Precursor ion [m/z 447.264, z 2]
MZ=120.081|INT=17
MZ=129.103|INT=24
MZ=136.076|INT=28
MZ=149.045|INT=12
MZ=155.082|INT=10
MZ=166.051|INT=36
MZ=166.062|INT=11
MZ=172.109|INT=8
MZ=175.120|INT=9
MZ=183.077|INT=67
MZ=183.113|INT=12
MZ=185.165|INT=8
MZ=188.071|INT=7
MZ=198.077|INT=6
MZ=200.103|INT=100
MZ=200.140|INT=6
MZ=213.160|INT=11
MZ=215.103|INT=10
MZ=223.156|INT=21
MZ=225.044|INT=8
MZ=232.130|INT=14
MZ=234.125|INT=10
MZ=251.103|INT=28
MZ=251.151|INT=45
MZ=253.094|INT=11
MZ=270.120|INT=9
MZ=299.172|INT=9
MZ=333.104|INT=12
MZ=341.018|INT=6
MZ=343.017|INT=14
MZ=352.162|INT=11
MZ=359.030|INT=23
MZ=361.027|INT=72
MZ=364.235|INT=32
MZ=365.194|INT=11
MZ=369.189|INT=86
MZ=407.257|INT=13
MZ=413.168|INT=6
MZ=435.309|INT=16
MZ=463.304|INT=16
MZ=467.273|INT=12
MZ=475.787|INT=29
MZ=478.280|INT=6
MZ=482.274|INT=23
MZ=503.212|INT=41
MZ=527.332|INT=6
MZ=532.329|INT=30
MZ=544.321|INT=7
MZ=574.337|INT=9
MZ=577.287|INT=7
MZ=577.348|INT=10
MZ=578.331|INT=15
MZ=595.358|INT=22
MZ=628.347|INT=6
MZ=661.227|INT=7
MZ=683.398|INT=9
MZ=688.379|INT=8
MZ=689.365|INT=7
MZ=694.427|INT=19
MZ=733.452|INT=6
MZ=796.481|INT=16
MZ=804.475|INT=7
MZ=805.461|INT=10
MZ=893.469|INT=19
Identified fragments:
- 232.130: y2
- 369.189: y3
- 482.274: y4
- 595.358: y5
- 694.427: y6
- 200.103: b2
- 299.172: b3
- 215.103: y2-17
- 352.162: y3-17
- 578.331: y5-17
- 805.461: y7-17
- 183.077: b2-17
- 172.109: a2
- 364.235: internal LLH
- 365.194: internal LHN
- 463.304: internal VLLH
- 478.280: internal LLHN
Proposed sequence: AQVLLHNV - 0.99
PTMs: none
Formula: C40H68N12O11
Intensity explained: 39%
Bonds covered: 5 of 7
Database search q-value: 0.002
Source protein: Nesprin-3 (SYNE3, Q6ZMZ3)
Neutral mass: 892.513 Da
Order not fixed by the main ion series: A1-Q2, N7-V8

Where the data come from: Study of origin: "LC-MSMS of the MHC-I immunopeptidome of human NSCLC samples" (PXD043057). Material from Homo sapiens was analysed. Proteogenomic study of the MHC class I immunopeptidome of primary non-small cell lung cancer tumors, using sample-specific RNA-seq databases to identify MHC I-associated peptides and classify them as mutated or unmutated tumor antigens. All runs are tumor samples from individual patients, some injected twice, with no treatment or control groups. Experimental condition: material: lung tumor tissue; clinical group: non-small cell lung carcinoma; extract: MHC class I immunoprecipitation (W6/32), eluted peptides. Protease treatment was omitted before the peptides were measured. The instrument in this experiment was orbitrap.